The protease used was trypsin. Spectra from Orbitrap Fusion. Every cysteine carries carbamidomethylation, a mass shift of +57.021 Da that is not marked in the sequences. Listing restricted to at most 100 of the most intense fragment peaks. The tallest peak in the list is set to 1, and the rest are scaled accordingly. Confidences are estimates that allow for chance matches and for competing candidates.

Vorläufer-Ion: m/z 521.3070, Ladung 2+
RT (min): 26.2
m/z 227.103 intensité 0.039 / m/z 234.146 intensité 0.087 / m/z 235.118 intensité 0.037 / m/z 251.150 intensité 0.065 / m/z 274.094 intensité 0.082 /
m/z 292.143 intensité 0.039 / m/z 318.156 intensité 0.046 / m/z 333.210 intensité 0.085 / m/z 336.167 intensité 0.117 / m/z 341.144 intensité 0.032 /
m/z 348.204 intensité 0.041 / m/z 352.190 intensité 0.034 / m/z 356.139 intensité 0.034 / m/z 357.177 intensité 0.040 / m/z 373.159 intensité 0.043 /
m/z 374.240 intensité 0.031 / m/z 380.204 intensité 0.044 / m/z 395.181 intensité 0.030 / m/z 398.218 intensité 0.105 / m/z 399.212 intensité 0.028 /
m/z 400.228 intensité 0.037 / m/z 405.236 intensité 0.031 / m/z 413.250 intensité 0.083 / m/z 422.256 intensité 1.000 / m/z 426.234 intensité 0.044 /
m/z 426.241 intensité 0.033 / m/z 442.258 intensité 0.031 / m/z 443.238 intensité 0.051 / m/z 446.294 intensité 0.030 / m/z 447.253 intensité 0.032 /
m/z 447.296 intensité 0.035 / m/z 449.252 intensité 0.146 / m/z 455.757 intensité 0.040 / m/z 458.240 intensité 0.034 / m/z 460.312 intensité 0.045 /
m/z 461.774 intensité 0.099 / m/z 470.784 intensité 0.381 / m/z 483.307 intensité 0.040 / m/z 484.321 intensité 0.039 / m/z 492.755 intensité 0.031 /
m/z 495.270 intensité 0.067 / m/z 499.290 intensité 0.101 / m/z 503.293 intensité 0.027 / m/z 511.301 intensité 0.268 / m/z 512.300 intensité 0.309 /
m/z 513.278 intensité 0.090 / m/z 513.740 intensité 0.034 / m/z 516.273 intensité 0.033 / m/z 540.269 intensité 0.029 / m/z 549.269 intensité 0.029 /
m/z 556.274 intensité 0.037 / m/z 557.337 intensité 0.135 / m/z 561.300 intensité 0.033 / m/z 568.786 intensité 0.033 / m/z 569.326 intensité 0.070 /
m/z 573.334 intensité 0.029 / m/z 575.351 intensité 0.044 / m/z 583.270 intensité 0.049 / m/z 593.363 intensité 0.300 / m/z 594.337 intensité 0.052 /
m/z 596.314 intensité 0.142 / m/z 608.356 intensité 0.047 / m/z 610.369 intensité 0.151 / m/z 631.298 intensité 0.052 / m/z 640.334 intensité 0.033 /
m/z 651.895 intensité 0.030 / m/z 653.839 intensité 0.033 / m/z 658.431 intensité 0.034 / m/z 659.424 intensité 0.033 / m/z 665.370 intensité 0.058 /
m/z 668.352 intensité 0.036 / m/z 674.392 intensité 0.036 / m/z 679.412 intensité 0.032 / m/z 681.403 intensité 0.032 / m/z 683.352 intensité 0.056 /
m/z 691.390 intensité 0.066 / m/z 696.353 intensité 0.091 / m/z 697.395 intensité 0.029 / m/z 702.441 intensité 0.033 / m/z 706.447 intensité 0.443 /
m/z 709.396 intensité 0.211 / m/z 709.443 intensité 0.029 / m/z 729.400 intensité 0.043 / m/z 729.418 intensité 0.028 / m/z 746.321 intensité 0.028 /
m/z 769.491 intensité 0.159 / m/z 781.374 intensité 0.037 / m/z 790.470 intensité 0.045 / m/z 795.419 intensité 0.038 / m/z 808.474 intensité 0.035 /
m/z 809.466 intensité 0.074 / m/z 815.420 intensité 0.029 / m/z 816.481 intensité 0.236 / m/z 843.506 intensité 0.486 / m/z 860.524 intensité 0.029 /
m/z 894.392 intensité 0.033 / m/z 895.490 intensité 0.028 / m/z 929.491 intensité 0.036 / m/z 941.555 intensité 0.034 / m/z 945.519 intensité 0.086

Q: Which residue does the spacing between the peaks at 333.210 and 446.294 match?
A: Observed 113.084, residue mass 113.084, matched to leucine or isoleucine (L/I).

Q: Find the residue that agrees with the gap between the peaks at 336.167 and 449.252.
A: A gap of 113.085 fits leucine or isoleucine (L/I), residue mass 113.084.

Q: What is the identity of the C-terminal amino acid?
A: Lysine (K).

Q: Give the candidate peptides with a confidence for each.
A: TPHIFIVSK, almost certain, 99%

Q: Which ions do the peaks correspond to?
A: y_2+ = 234.146; y_3+ = 333.210; y_4+ = 446.294; y_5+ = 593.363; y_6+ = 706.447; y_7+ = 843.506; y_7++ = 422.256; y_8++ = 470.784; b_3+ = 336.167; b_4+ = 449.252; b_5+ = 596.314; b_6+ = 709.396; b_7+ = 808.474; b_8+ = 895.490; y_5-H2O+ = 575.351; y_7-H2O++ = 413.250; y_8-H2O++ = 461.774; b_3-H2O+ = 318.156; b_6-H2O+ = 691.390; b_7-H2O+ = 790.470; a_6+ = 681.403; precursor-H2O++ = 512.300; internal-PH = 235.118; internal-HI = 251.150; internal-PHI = 348.204; internal-IFI = 374.240; internal-HIF = 398.218; internal-PHIF = 495.270; internal-HIFI = 511.301; internal-PHIFI = 608.356

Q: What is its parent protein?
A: Peroxiredoxin (SAMN02927916_4089, A0ABY0M1R1, Flavobacterium anhuiense), residues 137 to 145 (not unique: other genes encoding it, 2).

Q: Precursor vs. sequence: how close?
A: Calculated m/z 521.3082 implies an error of -2.3 ppm.

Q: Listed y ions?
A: y2, y3, y4, y5, y6, y7 and y8.

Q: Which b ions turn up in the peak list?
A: b3, b4, b5, b6, b7 and b8.